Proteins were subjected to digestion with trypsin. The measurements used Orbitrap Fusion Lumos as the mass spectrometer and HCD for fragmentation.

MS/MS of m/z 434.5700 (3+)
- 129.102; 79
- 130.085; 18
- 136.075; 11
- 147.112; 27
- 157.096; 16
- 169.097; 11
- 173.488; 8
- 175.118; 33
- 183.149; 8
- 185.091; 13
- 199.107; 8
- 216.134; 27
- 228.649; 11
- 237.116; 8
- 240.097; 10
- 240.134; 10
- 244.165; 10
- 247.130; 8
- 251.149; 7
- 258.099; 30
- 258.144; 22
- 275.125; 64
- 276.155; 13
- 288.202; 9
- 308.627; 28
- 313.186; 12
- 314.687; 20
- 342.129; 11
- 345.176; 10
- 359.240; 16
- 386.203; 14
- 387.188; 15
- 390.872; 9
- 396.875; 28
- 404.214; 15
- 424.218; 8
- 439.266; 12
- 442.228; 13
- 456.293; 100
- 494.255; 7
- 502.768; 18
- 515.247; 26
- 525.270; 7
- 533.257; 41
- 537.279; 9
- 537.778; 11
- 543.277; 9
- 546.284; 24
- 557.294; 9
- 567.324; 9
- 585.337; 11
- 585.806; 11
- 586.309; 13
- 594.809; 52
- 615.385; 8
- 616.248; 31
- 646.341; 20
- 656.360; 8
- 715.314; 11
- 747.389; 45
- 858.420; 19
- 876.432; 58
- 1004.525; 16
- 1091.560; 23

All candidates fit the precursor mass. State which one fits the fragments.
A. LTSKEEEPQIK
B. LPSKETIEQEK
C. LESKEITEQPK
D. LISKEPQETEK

Answer: B, LPSKETIEQEK. Count of matched b and y ions: 2 for A, 13 for B, 3 for C and 3 for D.

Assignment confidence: 99%
Peak labels: y1 +K at 147.112 | y2 +E at 276.155 | y3 +Q at 404.214 | y4 +E at 533.257 | y5 +I at 646.341 | y6 +T at 747.389 | y7 +E at 876.432 | y8 +K at 1004.525 | y8²⁺ at 502.768 | y9 +S at 1091.560 | y9²⁺ at 546.284 | y10²⁺ +P at 594.809 | y10³⁺ at 396.875 | b6 at 656.360 | y1-H2O at 129.102 | y1-NH3 at 130.085 | y2-H2O at 258.144 | y3-H2O at 386.203 | y3-NH3 at 387.188 | y4-H2O at 515.247 | y7-H2O at 858.420 | y8-NH3²⁺ at 494.255 | y9-H2O²⁺ at 537.279 | y10-H2O²⁺ at 585.806 | a2 at 183.149 | int PS-CO at 157.096 | int PS at 185.091 | int SK at 216.134 | int PSK at 313.186 | int SKE at 345.176 | int PSKE at 442.228 | int PSKET at 543.277 | y9-H2O²⁺ isotope at 537.778 | y10-H2O²⁺ isotope at 586.309